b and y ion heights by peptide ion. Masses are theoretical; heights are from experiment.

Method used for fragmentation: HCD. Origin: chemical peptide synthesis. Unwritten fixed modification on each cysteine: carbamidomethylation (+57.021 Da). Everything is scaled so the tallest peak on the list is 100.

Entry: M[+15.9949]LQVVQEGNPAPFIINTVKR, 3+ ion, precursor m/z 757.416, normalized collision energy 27
261.127	22	b2
389.185	43	b3
488.254	43	b4
544.335	51	y9 2+
587.322	22	b5
628.380	22	y11 2+
713.912	24	y13 2+
778.433	18	y14 2+
842.462	32	y15 2+
891.997	53	y16 2+
941.531	36	y17 2+
1005.560	31	y18 2+
1015.488	39	b9
1087.662	100	y9
1255.752	19	y11

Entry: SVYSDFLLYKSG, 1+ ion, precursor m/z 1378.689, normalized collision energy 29
291.166	54	y3
454.230	48	y4
552.230	51	b5
567.314	74	y5
699.298	100	b6
812.383	56	b7

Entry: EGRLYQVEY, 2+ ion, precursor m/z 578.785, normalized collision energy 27
182.081	54	y1
311.124	14	y2
343.172	3	b3
374.193	26	b6 2+
410.192	4	y3
423.727	19	b7 2+
456.257	4	b4
488.248	12	b8 2+
538.251	2	y4
619.320	17	b5
747.378	76	b6
846.447	100	b7
975.489	81	b8

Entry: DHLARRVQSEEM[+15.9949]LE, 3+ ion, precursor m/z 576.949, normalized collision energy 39
148.060	31	y1
253.093	14	b2
261.145	7	y2
366.177	4	b3
375.212	1	b6 2+
424.746	1	b7 2+
437.214	1	b4
488.775	2	b8 2+
532.291	4	b9 2+
593.315	1	b5
596.813	31	b10 2+
661.334	100	b11 2+
734.852	16	b12 2+

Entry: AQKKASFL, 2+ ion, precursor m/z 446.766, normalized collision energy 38
132.102	100	y1
200.103	47	b2
279.170	49	y2
328.198	9	b3
456.293	6	b4
527.330	10	b5
565.334	34	y5
693.429	57	y6

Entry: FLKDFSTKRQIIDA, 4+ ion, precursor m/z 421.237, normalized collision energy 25
205.082	17	y2
252.644	1	b4 2+
261.160	11	b2
417.900	3	b10 3+
455.594	8	b11 3+
474.596	4	y12 3+
493.289	7	b12 3+
504.282	6	b4
512.291	8	y13 3+
516.296	6	y9 2+
531.631	100	b13 3+
626.346	6	b10 2+
647.344	4	y11 2+
682.888	15	b11 2+
711.391	4	y12 2+